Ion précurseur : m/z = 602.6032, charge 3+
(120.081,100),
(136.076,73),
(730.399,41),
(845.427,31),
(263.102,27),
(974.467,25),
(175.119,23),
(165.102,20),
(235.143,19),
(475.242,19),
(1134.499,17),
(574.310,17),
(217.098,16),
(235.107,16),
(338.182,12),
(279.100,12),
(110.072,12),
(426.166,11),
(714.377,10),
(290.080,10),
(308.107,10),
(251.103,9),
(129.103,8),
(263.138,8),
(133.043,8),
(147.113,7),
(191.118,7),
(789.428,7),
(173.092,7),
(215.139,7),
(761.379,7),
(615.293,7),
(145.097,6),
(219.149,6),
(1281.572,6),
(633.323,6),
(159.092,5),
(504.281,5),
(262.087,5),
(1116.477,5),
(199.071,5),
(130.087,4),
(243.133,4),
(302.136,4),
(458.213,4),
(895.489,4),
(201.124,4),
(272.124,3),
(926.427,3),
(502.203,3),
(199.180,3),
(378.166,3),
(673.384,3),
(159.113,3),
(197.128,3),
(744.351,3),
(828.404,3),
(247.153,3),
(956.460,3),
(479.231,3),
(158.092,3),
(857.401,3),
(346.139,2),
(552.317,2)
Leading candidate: FDYVFC(+57.02)EN(+0.98)GVVHYR (99%)
PTMs: carbamidomethylation on C6 and deamidation on N8 | Molecular formula: C83H112N20O24S | Calculated mass: 1804.7879 Da | Precursor mass error: -0.1 ppm | Matched intensity: 70% | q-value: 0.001 | Residues the ladder does not order: F1-D2
Fragment ions: imm H 110.072; imm F 120.081; imm C(cam) 133.043; imm Y 136.076; y1-NH3 158.092; y1 175.119; a2 235.107; YV-CO internal 235.143; C(+57.02)E-CO internal 262.087; b2 263.102; YV internal 263.138; N(+0.98)GV internal 272.124; C(+57.02)E internal 290.080; FC(+57.02) internal 308.107; y2 338.182; DYV internal 378.166; b3 426.166; y3-NH3 458.213; y3 475.242; y4 574.310; y5 673.384; y6 730.399; y7-NH3 828.404; y7 845.427; y8-H2O 956.460; y8 974.467; y9 1134.499; y10 1281.572

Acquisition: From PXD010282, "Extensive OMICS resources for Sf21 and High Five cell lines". The study's record names Spodoptera frugiperda and Trichoplusia ni. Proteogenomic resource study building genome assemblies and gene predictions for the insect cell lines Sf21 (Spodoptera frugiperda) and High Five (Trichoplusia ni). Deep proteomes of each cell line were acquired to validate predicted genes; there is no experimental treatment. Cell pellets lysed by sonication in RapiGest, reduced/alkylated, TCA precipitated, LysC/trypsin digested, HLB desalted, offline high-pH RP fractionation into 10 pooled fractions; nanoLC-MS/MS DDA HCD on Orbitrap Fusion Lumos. Sample details: strain: Sf21; material: cells; extract: tryptic peptides, high pH reversed-phase prefractionated; method: MaxQuant Andromeda peak list, HCD FTMS. Digestion was done with trypsin. Where isotope peaks gave a fragment's charge, it was converted to its singly charged m/z.